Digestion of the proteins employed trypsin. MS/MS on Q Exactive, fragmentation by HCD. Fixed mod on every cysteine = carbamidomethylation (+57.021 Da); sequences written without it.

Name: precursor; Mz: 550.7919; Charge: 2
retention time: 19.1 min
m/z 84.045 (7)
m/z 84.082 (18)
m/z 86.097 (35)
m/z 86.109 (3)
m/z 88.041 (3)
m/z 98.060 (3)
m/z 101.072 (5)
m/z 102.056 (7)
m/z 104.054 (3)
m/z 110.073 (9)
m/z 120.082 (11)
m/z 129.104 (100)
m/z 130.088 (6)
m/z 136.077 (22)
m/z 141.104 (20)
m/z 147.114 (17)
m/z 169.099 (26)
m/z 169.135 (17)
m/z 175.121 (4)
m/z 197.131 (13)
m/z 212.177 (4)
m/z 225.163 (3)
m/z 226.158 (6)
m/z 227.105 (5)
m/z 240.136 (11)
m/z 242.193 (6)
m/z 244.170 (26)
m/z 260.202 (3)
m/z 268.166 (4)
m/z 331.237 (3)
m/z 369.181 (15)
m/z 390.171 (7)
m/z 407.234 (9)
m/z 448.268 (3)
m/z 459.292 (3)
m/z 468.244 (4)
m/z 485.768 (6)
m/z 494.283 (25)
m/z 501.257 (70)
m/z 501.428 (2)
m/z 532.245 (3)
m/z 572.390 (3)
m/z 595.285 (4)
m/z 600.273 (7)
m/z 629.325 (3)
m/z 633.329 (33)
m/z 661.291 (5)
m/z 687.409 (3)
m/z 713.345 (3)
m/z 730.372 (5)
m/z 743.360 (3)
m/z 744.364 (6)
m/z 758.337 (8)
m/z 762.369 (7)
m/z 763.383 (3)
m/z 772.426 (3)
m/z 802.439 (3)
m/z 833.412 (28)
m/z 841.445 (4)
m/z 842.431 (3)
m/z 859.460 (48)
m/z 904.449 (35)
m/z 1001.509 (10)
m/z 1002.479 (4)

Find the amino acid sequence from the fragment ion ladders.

The precursor's neutral mass is 1099.569 Da, given m/z 550.7919 and charge 2+.

Starting from water plus a proton (19.018), the y series reads from the C-terminus:
y1 147.114: +128.096 = K
y2 244.170: +97.056 = P
y3 407.234: +163.064 = Y
y5 633.329: +226.095 = a gap that fits E + P (order open)
y6 762.369: +129.040 = E
y7 833.412: +71.043 = A
y8 904.449: +71.037 = A
y9 1001.509: +97.060 = P
Gap from the last y ion to MH+: 99.07 = V

b ladder, starting at 1.007 for a proton, read from the N-terminus:
b2 197.131: +196.124 = a gap that fits P + V (order open)
b3 268.166: +71.035 = A
b5 468.244: +200.078 = a gap that fits A + E (order open)

Result: VPAAE<gap 226.095>YPK, incomplete where a mass is shown.

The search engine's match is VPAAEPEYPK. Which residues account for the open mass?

226.095: PE, 226.095 by calculation
The whole peptide comes to 1099.555 Da, against 1099.569 measured.

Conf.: 0.99
Fragment matches: 147.114 -> y1, 244.170 -> y2, 407.234 -> y3, 633.329 -> y5, 762.369 -> y6, 833.412 -> y7, 904.449 -> y8, 1001.509 -> y9, 501.257 -> y9²⁺, 197.131 -> b2, 268.166 -> b3, 468.244 -> b5, 129.104 -> y1-H2O, 130.088 -> y1-NH3, 226.158 -> y2-H2O, 744.364 -> y6-H2O, 169.135 -> a2, 240.136 -> int(PAA), 369.181 -> int(PAAE), 390.171 -> int(PEY), 84.045 -> immonium E-H2O, 84.082 -> immonium K-NH3, 102.056 -> immonium E, 136.077 -> immonium Y